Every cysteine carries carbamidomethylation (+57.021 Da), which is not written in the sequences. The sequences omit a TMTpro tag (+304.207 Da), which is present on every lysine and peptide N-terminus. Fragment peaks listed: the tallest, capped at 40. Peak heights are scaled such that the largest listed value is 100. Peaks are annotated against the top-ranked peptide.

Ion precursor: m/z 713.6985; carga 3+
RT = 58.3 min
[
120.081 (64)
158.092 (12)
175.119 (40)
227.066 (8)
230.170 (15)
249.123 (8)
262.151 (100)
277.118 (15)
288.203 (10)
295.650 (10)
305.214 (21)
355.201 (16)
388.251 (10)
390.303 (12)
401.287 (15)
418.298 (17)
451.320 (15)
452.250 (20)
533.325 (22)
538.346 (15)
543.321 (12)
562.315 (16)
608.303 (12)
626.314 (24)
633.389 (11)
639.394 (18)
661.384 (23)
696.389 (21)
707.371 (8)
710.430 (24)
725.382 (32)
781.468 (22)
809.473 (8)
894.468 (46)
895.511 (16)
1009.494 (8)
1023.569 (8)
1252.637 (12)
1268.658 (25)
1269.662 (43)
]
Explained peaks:
m/z 175.119: y(1)
m/z 288.203: y(2)
m/z 401.287: y(3)
m/z 538.346: y(4)
m/z 639.394: y(5)
m/z 710.430: y(6)
m/z 781.468: y(7)
m/z 895.511: y(8)
m/z 1023.569: y(9)
m/z 452.250: b(1)
m/z 626.314: b(3)
m/z 725.382: b(4)
m/z 158.092: y(1)-NH3
m/z 562.315: b(3)-CH4SO
m/z 608.303: b(3)-H2O
m/z 661.384: b(4)-CH4SO
m/z 707.371: b(4)-H2O
m/z 249.123: int FE-CO
m/z 277.118: int FE
m/z 120.081: F immonium
m/z 305.214: whole tag
Proposed peptide: M(ox)SSVFEDQNAATHLIR
Probability: 99%
Matched intensity: 51% | Bond coverage: 12 of 15 | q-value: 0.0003 | Protein match: [Pyruvate dehydrogenase [acetyl-transferring]]-phosphatase 1, mitochondrial (Pdp1, O88483) | Species: Rattus norvegicus

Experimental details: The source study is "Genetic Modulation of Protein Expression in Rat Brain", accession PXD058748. In terms of species, the sample is from Rattus norvegicus. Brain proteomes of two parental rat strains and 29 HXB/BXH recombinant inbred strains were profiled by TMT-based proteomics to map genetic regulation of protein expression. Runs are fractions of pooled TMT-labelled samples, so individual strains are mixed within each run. Conditions of this sample: material: whole brain. The proteins had been digested by trypsin. Fragmentation by HCD; spectra measured on Orbitrap Fusion.